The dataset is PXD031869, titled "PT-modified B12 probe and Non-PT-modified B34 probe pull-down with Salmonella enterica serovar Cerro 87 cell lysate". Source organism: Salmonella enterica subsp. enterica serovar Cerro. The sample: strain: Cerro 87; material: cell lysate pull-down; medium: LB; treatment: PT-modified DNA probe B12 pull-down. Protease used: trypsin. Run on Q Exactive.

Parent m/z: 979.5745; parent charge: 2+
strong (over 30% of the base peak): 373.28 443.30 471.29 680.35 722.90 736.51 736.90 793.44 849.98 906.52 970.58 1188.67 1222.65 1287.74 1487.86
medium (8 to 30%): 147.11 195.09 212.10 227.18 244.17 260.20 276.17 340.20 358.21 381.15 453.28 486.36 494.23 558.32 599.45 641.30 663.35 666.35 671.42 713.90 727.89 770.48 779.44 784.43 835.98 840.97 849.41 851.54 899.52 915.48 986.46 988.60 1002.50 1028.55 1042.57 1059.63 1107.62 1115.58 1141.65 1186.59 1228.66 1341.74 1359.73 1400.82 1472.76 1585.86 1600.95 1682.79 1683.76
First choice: KGTAISLVEAHDHLLLLK (almost certain, 99%)
Elemental formula: C89H152N24O25
Precursor mass error: -0.8 ppm
Intensity explained: 69%
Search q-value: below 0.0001
Measured neutral mass: 1957.134 Da
Stretches of unproven order: K1-A4
Labelled peaks: y1 147.11; internal-LL 227.18; y2 260.20; b4-H2O 340.20; b4 358.21; y3 373.28; a5 443.30; b5-H2O 453.28; b5 471.29; y4 486.36; b6 558.32; y5 599.45; b13++ 680.35; b14-H2O++ 727.89; y6 736.51; b14++ 736.90; b8 770.48; b15-H2O++ 784.43; b15++ 793.44; b16-H2O++ 840.97; b16++ 849.98; y7 851.54; b9 899.52; b17++ 906.52; prec-H2O++ 970.58; y8 988.60; y9 1059.63; b11 1107.62; y10 1188.67; b12 1222.65; y11 1287.74; y12 1400.82; y13 1487.86; b15 1585.86; y14 1600.95